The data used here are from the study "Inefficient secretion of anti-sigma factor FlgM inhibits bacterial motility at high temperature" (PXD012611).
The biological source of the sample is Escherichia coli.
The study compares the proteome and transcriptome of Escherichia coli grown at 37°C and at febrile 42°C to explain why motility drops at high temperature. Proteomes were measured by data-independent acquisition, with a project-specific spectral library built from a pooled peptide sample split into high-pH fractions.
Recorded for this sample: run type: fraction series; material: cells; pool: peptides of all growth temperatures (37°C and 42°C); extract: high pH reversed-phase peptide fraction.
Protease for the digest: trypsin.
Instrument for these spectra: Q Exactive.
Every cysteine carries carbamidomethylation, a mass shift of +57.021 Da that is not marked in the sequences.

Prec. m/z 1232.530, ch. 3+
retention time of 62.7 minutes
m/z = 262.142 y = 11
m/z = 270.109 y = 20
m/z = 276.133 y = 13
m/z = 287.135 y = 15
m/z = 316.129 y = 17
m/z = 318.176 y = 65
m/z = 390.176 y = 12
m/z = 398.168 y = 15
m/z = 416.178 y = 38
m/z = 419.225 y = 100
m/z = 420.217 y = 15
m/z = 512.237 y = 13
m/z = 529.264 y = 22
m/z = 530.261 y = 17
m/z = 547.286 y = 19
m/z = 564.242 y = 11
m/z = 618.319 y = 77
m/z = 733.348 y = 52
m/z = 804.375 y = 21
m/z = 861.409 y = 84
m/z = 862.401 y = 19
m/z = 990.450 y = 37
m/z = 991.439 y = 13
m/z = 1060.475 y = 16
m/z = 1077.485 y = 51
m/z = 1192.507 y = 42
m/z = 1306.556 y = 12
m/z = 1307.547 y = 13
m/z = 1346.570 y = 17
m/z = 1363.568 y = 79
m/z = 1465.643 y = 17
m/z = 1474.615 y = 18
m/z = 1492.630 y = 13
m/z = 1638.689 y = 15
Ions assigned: 270.109 (b3-H2O) | 276.133 (internal-FQ) | 287.135 (internal-QTG) | 316.129 (internal-WE) | 318.176 (y3) | 390.176 (internal-NFQ) | 398.168 (b4-H2O) | 416.178 (b4) | 419.225 (y4) | 512.237 (b5-NH3) | 529.264 (b5) | 530.261 (y5-NH3) | 547.286 (y5) | 618.319 (y6) | 733.348 (y7) | 804.375 (y8) | 861.409 (y9) | 990.450 (y10) | 1060.475 (b10) | 1077.485 (y11) | 1192.507 (y12) | 1306.556 (y13) | 1363.568 (y14) | 1465.643 (b14) | 1474.615 (y15-NH3) | 1638.689 (y16)
Interpretation: GETQIN(+0.98)SDLTGYGQWEYNFQGNN(+0.98)SEGADAQTGNK (0.85) or GETQINSDLTGYGQWEYNFQGNN(+0.98)SEGADAQTGNK isolated at M+1 (0.05)
PTMs: deamidation on N6 and deamidation on N23 | Chemical formula: C155H223N43O63 | Explained intensity: 89% | Cleavages seen: 17 of 33 | Source protein: Outer membrane porin F (ompF, P02931) | Species: Escherichia coli | Precursor neutral mass: 3694.568 Da | Residues whose order the peaks leave open: G1-Q4, N6-T10, G11-Q14, W15-N18, F19-Q20, G32-K34